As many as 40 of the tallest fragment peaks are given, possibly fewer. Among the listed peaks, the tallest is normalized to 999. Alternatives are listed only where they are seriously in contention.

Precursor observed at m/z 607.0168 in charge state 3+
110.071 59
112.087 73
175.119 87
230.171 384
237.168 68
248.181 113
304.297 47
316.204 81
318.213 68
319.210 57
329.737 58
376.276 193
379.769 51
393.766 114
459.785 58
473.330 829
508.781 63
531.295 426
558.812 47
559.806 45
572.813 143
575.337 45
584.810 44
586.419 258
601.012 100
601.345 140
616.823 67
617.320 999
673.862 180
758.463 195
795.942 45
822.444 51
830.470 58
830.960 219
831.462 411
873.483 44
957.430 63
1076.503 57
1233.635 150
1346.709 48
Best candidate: [+229.1629]-K[+229.1629]AQC[+57.0215]DGDIPK[+229.1629] (prob. 99%)
Modified residues: a TMT 6/10/11-plex tag on the N-terminus, a TMT 6/10/11-plex tag on K1, carbamidomethylation on C4 and a TMT 6/10/11-plex tag on K10 | Calculated monoisotopic mass: 1818.0278 Da | Precursor error: +0.4 ppm | Bond coverage: 8 of 9 | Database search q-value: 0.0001 | Source protein: A-kinase anchoring protein 9 (Akap9, A0A0G2K548) | Protein's organism: Rattus norvegicus | Measured neutral mass: 1818.029 Da
Marked peaks: b7(2+) 617.320, y2 473.330, b5(2+) 531.295, tag ion 230.171, y3 586.419, y5 758.463, y1 376.276, b8(2+) 673.862, b7 1233.635, precursor-NH3(3+) 601.345, b3(2+) 393.766, precursor-H2O(3+) 601.012, y2(2+) 237.168, b2(2+) 329.737, b8 1346.709, b6(2+) 559.806, y6 873.483

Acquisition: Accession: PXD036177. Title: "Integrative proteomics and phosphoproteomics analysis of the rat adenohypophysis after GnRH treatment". Derived from Rattus norvegicus. The study asks how gonadotropin-releasing hormone (GnRH) stimulation changes protein abundance and protein phosphorylation in the rat adenohypophysis, in relation to FSH synthesis and secretion. Male rats received a GnRH analog (gonadorelin) or served as negative controls, three pooled replicates per group. Samples were TMT-labelled, combined, fractionated by high-pH HPLC and analysed for the proteome and an IMAC-enriched phosphoproteome. Cleaved with trypsin. MS/MS on Q Exactive HF, fragmentation by HCD.